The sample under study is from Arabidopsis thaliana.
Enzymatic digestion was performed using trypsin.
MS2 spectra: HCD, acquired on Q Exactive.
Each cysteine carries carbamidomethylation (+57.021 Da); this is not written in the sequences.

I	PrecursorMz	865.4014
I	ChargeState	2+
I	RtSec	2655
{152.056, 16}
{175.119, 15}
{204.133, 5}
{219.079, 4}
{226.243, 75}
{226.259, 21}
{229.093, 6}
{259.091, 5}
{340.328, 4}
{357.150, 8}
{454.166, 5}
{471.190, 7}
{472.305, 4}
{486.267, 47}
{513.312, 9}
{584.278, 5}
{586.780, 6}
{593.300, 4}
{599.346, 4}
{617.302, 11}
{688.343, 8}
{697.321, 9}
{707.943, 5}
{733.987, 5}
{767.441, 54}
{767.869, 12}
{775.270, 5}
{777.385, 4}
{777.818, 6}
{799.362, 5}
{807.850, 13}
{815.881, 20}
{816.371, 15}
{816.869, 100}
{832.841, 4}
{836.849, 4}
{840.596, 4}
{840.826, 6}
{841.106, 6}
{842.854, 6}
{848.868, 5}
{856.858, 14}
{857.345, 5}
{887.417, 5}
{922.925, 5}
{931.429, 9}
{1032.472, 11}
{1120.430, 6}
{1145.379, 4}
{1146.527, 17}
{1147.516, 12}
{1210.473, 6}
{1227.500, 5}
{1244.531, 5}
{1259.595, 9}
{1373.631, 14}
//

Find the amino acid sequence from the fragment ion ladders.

Precursor neutral mass is 1728.788 Da (m/z 865.4014, charge state 2+).

y series, reading in from the C-terminus, initial value water plus a proton (19.018):
y1 175.119: +156.101 = R
y? 486.267: +311.148 = a gap that this step does not resolve
y? 617.302: +131.035 = M
y? 688.343: +71.041 = A
y? 931.429: +243.086 = a gap that may be D + Q, or E + N, or G + W (this step gives no order)
y? 1032.472: +101.043 = T
y? 1146.527: +114.055 = N
y? 1259.595: +113.068 = L/I
y? 1373.631: +114.036 = N
From the last y ion to the whole peptide (MH+): 356.16 = a gap that this step does not resolve

From the N-terminus, the b series, with one proton (1.007) as its origin:
b2 229.093: +228.086 = a gap that may be M + P, or N + N (this step gives no order)
b3 357.150: +128.057 = Q
b4 471.190: +114.040 = N
b5 584.278: +113.088 = L/I
b7 799.362: +215.084 = a gap that may be N + T, or Q + S (this step gives no order)
b? 1244.531: +445.169 = a gap that this step does not resolve

Together the steps give [228.086 Da]QNLNT[243.086 Da]AM[311.148 Da]R, with each open stretch written as its mass. Leu and Ile weigh the same, so both are written L.

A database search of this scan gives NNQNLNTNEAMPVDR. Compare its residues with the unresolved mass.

228.086 = NN (calculated 228.086)
243.086 = NE (calculated 243.086)
311.148 = PVD (calculated 311.148)
Its calculated mass is 1728.785 Da, and the precursor gives 1728.788.

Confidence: secure
Ion assignments: y1 = 175.119 | y4 = 486.267 | y5 = 617.302 | y6 = 688.343 | y8 = 931.429 | y9 = 1032.472 | y10 = 1146.527 | y11 = 1259.595 | y12 = 1373.631 | b2 = 229.093 | b3 = 357.150 | b4 = 471.190 | b5 = 584.278 | b7 = 799.362 | b11 = 1244.531 | b4-NH3 = 454.166 | b11-NH3 = 1227.500